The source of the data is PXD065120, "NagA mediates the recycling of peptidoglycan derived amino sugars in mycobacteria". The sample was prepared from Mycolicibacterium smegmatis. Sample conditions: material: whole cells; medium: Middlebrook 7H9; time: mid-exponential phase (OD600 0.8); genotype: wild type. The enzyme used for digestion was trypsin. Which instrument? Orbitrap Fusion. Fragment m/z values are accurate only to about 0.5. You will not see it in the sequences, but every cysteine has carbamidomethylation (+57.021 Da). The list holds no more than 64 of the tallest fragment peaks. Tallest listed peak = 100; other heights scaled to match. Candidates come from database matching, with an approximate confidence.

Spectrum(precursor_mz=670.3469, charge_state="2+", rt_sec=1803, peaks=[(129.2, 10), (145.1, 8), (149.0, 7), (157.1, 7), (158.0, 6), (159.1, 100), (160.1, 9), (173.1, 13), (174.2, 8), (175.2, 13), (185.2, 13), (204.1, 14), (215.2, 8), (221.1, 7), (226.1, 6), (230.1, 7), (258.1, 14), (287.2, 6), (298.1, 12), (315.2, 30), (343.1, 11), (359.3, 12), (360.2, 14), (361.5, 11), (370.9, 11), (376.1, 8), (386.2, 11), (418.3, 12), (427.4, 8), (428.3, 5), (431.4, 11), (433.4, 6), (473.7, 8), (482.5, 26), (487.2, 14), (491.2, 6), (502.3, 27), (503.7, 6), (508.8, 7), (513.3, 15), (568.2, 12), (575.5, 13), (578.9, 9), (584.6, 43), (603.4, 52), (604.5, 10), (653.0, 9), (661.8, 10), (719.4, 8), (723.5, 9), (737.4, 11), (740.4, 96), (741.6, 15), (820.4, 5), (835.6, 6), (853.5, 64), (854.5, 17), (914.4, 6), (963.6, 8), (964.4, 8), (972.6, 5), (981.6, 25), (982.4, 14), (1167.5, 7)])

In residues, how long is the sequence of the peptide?
Residues: 13.

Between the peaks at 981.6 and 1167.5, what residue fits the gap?
For a gap of 185.9, the match is tryptophan (W), with residue mass 186.1.

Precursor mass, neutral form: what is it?
The neutral mass is 1338.679 Da, from (m/z − 1.00728) × 2.

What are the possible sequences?
1. TAWQLHTAAGGAR (firm, 99%)

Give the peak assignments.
[(159.1, "imm W"), (740.4, "y8"), (853.5, "y9"), (603.4, "y7"), (584.6, "y11++"), (502.3, "y6"), (981.6, "y10"), (854.5, "y9 13C"), (487.2, "b4"), (982.4, "y10 13C"), (360.2, "y4"), (173.1, "b2"), (575.5, "y11-H2O++"), (175.2, "y1"), (418.3, "y9-H2O++"), (359.3, "b3"), (431.4, "y5"), (370.9, "y8++"), (737.4, "b6"), (604.5, "y7 13C"), (145.1, "a2"), (719.4, "b6-H2O"), (427.4, "y9++"), (1167.5, "y11"), (157.1, "y1-H2O"), (835.6, "y9-H2O"), (820.4, "b7-H2O")]